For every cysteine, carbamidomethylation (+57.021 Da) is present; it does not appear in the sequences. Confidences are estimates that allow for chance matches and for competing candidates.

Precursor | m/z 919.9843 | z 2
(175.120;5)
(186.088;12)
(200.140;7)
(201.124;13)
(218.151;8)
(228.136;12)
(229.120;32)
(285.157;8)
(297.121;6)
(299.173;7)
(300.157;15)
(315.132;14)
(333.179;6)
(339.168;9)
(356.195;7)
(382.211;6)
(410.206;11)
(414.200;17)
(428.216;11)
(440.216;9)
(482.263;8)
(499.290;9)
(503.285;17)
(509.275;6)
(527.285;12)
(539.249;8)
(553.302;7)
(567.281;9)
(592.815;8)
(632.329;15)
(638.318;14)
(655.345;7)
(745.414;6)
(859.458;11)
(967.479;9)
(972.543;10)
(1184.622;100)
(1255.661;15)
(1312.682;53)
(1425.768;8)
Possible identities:
  VQ[Deamidated]ANLGAPDINIEGLDAK	90%
  VQAN[Deamidated]LGAPDINIEGLDAK	5%
Error: +6.5 ppm
Backbone bonds with an ion: 13 of 17
Protein: Neuroblast differentiation-associated protein AHNAK (AHNAK, Q09666)
Species: Homo sapiens
Observed mass: 1837.954 Da
Residues the ladder does not order: V1-Q2, P8-D9, G14-L15, A17-K18
Peaks accounted for for the leading candidate: 186.088 (int AN), 200.140 (y2-H2O+), 201.124 (a2+), 218.151 (y2+), 228.136 (int NL), 229.120 (b2+), 285.157 (int NLG), 299.173 (int ANL), 300.157 (b3+), 315.132 (int Q[Deamidated]AN), 333.179 (y3+), 356.195 (int ANLG), 414.200 (b4+), 428.216 (int Q[Deamidated]ANL), 440.216 (int PDIN), 499.290 (a5+), 503.285 (y5+), 509.275 (b5-H2O+), 527.285 (b5+), 553.302 (int PDINI), 567.281 (b6-NH3+), 592.815 (y11++), 632.329 (y6+), 638.318 (b7-NH3+), 655.345 (b7+), 745.414 (y7+), 859.458 (y8+), 972.543 (y9+), 1184.622 (y11+), 1255.661 (y12+), 1312.682 (y13+), 1425.768 (y14+)

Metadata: The sample derives from Homo sapiens. Experimental condition: material: saliva; clinical group: healthy; fraction: 4. The proteins had been digested by trypsin. Fragmentation: HCD.